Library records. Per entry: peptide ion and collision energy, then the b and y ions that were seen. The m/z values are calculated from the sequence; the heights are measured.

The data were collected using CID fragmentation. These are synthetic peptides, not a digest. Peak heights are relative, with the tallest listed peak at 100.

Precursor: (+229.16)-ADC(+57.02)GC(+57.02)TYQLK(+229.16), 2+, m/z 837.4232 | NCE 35
(301.207, 11) = b1; (376.276, 51) = y1; (416.234, 77) = b2; (489.360, 30) = y2; (576.265, 12) = b3; (617.418, 31) = y3; (633.286, 13) = b4; (780.482, 27) = y4; (793.317, 22) = b5; (881.529, 20) = y5;
(894.365, 17) = b6; (1041.560, 11) = y6; (1057.428, 25) = b7; (1098.582, 25) = y7; (1185.487, 55) = b8; (1258.612, 100) = y8; (1298.571, 46) = b9; (1373.639, 28) = y9

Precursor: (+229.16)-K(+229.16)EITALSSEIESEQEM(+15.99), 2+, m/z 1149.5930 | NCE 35
(587.428, 7) = b1; (639.229, 5) = y5; (644.897, 3) = b8^2+; (709.419, 22) = b9^2+; (716.471, 8) = b2; (765.961, 15) = b10^2+; (768.272, 2) = y6; (829.555, 10) = b3; (830.482, 39) = b11^2+; (873.998, 12) = b12^2+;
(881.356, 3) = y7; (930.602, 10) = b4; (938.519, 29) = b13^2+; (1001.640, 19) = b5; (1002.549, 37) = b14^2+; (1010.398, 2) = y8; (1067.070, 100) = b15^2+; (1097.430, 3) = y9; (1114.724, 27) = b6; (1184.462, 2) = y10;
(1201.756, 10) = b7; (1288.788, 5) = b8; (1297.546, 2) = y11; (1417.830, 19) = b9; (1530.914, 19) = b10; (1659.957, 19) = b11; (1746.989, 3) = b12; (1876.031, 8) = b13

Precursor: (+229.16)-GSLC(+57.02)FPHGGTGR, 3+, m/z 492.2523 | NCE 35
(175.119, 4) = y1; (232.140, 1) = y2; (292.649, 36) = y6^2+; (333.188, 3) = y3; (341.175, 23) = y7^2+; (374.224, 11) = b2; (390.210, 14) = y4; (414.709, 8) = y8^2+; (447.231, 100) = y5; (487.308, 4) = b3;
(514.763, 26) = b7^2+; (543.274, 10) = b8^2+; (551.267, 1) = y10^2+; (571.784, 3) = b9^2+; (584.290, 52) = y6; (594.783, 4) = y11^2+; (622.308, 4) = b10^2+; (647.338, 69) = b4; (650.819, 10) = b11^2+; (681.343, 85) = y7;
(794.407, 74) = b5; (828.411, 7) = y8; (891.460, 1) = b6; (988.442, 1) = y9

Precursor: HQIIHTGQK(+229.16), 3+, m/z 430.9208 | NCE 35
(252.671, 16) = y2^2+; (266.125, 36) = b2; (281.182, 6) = y3^2+; (315.180, 33) = b5^2+; (331.705, 36) = y4^2+; (365.703, 39) = b6^2+; (376.276, 52) = y1; (379.209, 12) = b3; (394.214, 27) = b7^2+; (400.235, 40) = y5^2+;
(456.777, 13) = y6^2+; (458.243, 19) = b8^2+; (492.293, 27) = b4; (504.334, 70) = y2; (513.319, 81) = y7^2+; (561.356, 60) = y3; (577.348, 100) = y8^2+; (629.352, 37) = b5; (662.403, 27) = y4; (799.462, 3) = y5

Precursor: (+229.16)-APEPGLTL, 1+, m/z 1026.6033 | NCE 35
(301.207, 10) = b1; (398.260, 3) = b2; (500.308, 100) = y5; (527.303, 99) = b3; (624.355, 5) = b4; (629.350, 2) = y6; (681.377, 18) = b5; (726.403, 93) = y7; (794.461, 69) = b6; (895.509, 90) = b7

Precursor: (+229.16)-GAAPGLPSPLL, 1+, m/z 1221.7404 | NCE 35
(342.239, 1) = y3; (358.229, 6) = b2; (429.271, 23) = y4; (526.324, 22) = y5; (583.340, 26) = b5; (639.408, 3) = y6; (696.424, 100) = b6; (793.477, 94) = b7; (864.519, 20) = y9; (880.509, 36) = b8;
(935.556, 2) = y10; (977.562, 4) = b9; (1090.646, 36) = b10

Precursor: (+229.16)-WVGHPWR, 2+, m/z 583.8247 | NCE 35
(175.119, 16) = y1; (326.669, 2) = y5^2+; (355.203, 12) = b4^2+; (361.198, 3) = y2; (376.204, 4) = y6^2+; (403.729, 7) = b5^2+; (416.250, 37) = b1; (458.251, 31) = y3; (496.769, 10) = b6^2+; (515.318, 27) = b2;
(572.339, 23) = b3; (595.310, 9) = y4; (652.331, 40) = y5; (709.398, 100) = b4; (751.400, 53) = y6; (806.451, 4) = b5; (992.530, 32) = b6

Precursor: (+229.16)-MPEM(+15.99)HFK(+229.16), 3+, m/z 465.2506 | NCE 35
(330.705, 41) = y3^2+; (361.211, 13) = b1; (376.276, 66) = y1; (404.223, 100) = y4^2+; (436.204, 54) = b5^2+; (509.738, 14) = b6^2+; (517.271, 8) = y6^2+; (523.344, 93) = y2; (587.306, 78) = b3; (660.403, 14) = y3;
(734.341, 29) = b4; (807.438, 1) = y4; (871.400, 2) = b5

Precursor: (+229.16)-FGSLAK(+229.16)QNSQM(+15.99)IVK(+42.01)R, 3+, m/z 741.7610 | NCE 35
(345.224, 12) = y2; (377.239, 24) = b1; (416.739, 6) = y6^2+; (434.260, 8) = b2; (444.293, 14) = y3; (460.255, 1) = y7^2+; (521.292, 14) = b3; (531.839, 61) = b6^2+; (557.377, 20) = y4; (581.306, 1) = y9^2+;
(595.869, 29) = b7^2+; (634.376, 16) = b4; (652.890, 72) = b8^2+; (696.406, 31) = b9^2+; (704.412, 11) = y5; (705.413, 26) = b5; (760.435, 51) = b10^2+; (795.453, 18) = y11^2+; (832.471, 13) = y6; (833.953, 45) = b11^2+;
(851.995, 8) = y12^2+; (890.495, 34) = b12^2+; (895.511, 12) = y13^2+; (919.503, 14) = y7; (924.022, 55) = y14^2+; (940.029, 34) = b13^2+; (1025.082, 54) = b14^2+; (1033.546, 100) = y8; (1062.671, 4) = b6; (1161.604, 7) = y9;
(1190.730, 3) = b7; (1304.773, 1) = b8; (1391.805, 1) = b9; (1847.037, 1) = y14

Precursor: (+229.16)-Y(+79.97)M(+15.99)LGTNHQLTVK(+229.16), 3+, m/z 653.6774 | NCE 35
(376.276, 39) = y1; (409.271, 3) = y5^2+; (473.200, 3) = b1; (475.344, 33) = y2; (477.800, 19) = y6^2+; (534.822, 4) = y7^2+; (571.749, 41) = b7^2+; (576.392, 86) = y3; (585.346, 5) = y8^2+; (613.856, 11) = y9^2+;
(620.235, 1) = b2; (635.778, 100) = b8^2+; (670.398, 5) = y10^2+; (689.476, 76) = y4; (692.320, 47) = b9^2+; (733.319, 26) = b3; (742.844, 6) = b10^2+; (743.916, 3) = y11^2+; (790.341, 4) = b4; (792.378, 5) = b11^2+;
(817.534, 26) = y5; (891.388, 3) = b5; (1005.431, 12) = b6; (1142.490, 4) = b7

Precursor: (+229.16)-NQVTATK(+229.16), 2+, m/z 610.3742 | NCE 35
(325.208, 10) = y4^2+; (344.213, 47) = b1; (374.742, 9) = y5^2+; (376.276, 87) = y1; (438.771, 10) = y6^2+; (472.272, 62) = b2; (477.323, 51) = y2; (548.361, 38) = y3; (571.340, 100) = b3; (649.408, 86) = y4;
(672.388, 14) = b4; (743.425, 26) = b5; (748.477, 63) = y5; (844.473, 25) = b6; (876.535, 33) = y6

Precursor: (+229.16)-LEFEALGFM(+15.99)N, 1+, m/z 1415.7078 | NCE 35
(472.297, 12) = b2; (597.270, 2) = y5; (619.365, 13) = b3; (668.307, 2) = y6; (748.408, 56) = b4; (819.445, 75) = b5; (932.529, 100) = b6; (944.418, 2) = y8; (989.551, 56) = b7; (1073.461, 1) = y9;
(1136.619, 88) = b8; (1283.654, 48) = b9

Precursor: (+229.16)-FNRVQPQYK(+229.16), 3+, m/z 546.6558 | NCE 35
(324.195, 16) = b3^2+; (373.729, 9) = b4^2+; (376.276, 41) = y1; (377.239, 25) = b1; (382.729, 30) = y4^2+; (437.758, 41) = b5^2+; (486.285, 7) = b6^2+; (491.282, 7) = b2; (496.292, 2) = y6^2+; (539.339, 50) = y2;
(550.314, 7) = b7^2+; (574.343, 11) = y7^2+; (631.846, 48) = b8^2+; (647.383, 2) = b3; (667.398, 18) = y3; (746.451, 9) = b4; (764.450, 100) = y4; (874.510, 23) = b5; (892.509, 2) = y5; (991.577, 7) = y6;
(1099.621, 2) = b7

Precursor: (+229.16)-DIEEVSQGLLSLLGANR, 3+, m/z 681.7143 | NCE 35
(289.162, 12) = y2; (360.199, 19) = y3; (365.714, 1) = y7^2+; (417.220, 100) = y4; (458.281, 3) = b2; (478.798, 1) = y9^2+; (530.305, 60) = y5; (587.324, 12) = b3; (614.854, 3) = y12^2+; (643.389, 22) = y6;
(664.388, 28) = y13^2+; (716.366, 6) = b4; (728.910, 3) = y14^2+; (730.421, 28) = y7; (815.435, 22) = b5; (843.505, 12) = y8; (902.467, 6) = b6; (956.589, 3) = y9; (1013.610, 3) = y10; (1030.525, 3) = b7;
(1200.631, 3) = b9; (1313.715, 3) = b10